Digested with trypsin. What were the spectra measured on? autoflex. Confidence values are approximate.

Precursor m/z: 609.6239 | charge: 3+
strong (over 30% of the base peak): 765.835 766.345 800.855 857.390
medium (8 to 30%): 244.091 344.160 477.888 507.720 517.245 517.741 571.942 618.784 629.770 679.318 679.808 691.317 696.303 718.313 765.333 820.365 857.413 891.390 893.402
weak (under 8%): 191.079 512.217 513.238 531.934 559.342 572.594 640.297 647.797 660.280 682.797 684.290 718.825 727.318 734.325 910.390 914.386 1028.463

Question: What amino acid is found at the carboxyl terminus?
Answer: Phenylalanine (F).

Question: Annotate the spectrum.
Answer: AGD internal (244.091); y11²⁺ (629.770); y12²⁺ (679.318); y6 (691.317); y14²⁺ (765.333); y14²⁺ M+1 (765.835); y15²⁺ (800.855); y7 (820.365); y16²⁺ (857.390); y8 (891.390); y9 (1028.463)

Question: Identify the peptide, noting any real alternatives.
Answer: ILAGDVETHAEMVHSAF
Posterior probability: 99%